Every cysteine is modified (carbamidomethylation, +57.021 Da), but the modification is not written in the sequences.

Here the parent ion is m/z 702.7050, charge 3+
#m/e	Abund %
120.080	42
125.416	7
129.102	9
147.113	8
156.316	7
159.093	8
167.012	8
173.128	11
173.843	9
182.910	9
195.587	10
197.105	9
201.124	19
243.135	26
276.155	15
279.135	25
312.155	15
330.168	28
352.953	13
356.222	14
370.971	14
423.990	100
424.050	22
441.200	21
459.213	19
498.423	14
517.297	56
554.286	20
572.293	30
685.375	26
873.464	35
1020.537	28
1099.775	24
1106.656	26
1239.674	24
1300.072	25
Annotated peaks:
  147.113 y1 +K
  276.155 y2 +E
  517.297 y4 +LQ
  873.464 y7 +ENI
  1020.537 y8 +F
  554.286 y9²⁺ +S
  201.124 b2 +IS
  330.168 b3 +E
  572.293 b5 +LE
  685.375 b6 +I
  129.102 y1-H2O
  312.155 b3-H2O
  173.128 a2
  243.135 int EL
  120.080 Imm-F
Best candidate: ISELEIINSSFENILQEK
Conf.: 99%
PTMs: none | Formula: C93H152N22O33 | Monoisotopic mass: 2105.0892 Da | Mass error: +1.9 ppm | Share of listed intensity explained: 47% | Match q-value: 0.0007 | Protein: Centromere protein F (CENPF, P49454) | Protein's organism: Homo sapiens | Measured neutral mass: 2105.093 Da | Order taken from the database: I1-S2, L4-E5, I7-S9, E12-I14, L15-Q16

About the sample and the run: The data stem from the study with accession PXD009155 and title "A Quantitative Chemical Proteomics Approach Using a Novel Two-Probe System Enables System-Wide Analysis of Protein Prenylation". Species in the dataset: Homo sapiens and Mus musculus. Enzyme used for proteolysis: trypsin. The mass spectrometer was Q Exactive.